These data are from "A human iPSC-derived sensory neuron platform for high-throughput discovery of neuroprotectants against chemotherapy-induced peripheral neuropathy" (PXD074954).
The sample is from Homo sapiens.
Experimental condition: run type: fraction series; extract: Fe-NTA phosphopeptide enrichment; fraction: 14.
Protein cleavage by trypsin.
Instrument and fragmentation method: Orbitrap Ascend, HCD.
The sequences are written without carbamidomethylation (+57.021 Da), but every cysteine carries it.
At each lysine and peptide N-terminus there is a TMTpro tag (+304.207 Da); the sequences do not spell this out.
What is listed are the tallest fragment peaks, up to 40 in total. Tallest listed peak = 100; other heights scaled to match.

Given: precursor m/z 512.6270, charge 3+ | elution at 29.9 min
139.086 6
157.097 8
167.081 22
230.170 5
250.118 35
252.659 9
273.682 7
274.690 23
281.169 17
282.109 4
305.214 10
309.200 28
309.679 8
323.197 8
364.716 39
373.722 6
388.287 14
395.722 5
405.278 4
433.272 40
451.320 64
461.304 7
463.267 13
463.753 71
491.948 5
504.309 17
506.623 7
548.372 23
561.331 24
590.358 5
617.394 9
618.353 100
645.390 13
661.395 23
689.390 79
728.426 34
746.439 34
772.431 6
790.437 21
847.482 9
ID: QAGGATES[Dehydrated]PK
P(correct): 0.90
Modifications: dehydration on S8 | Elemental formula: C54[13C]14H112N14[15N]4O21 | Calculated monoisotopic mass: 1534.8601 Da | Precursor mass error: -0.6 ppm | Matched intensity: 74% | Backbone bonds with an ion: 9 of 9 | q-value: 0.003 | Source protein: Protocadherin-9 (PCDH9, Q9HC56) | Position in protein: 1224-1233 | Taxon: Homo sapiens | Precursor neutral mass: 1534.859 Da | Order taken from the database: none
Explained peaks:
  139.086 int(S[Dehydrated]P-CO)
  167.081 int(S[Dehydrated]P)
  274.690 y2++
  305.214 cleaved tag
  309.200 y3++
  364.716 y4-H2O++
  373.722 y4++
  405.278 a1
  433.272 b1
  451.320 y1
  504.309 b2
  506.623 precursor-H2O+++
  548.372 y2
  561.331 b3
  590.358 a4
  617.394 y3
  618.353 b4
  661.395 a5
  689.390 b5
  728.426 y4-H2O
  746.439 y4
  772.431 b6-H2O
  790.437 b6
  847.482 y5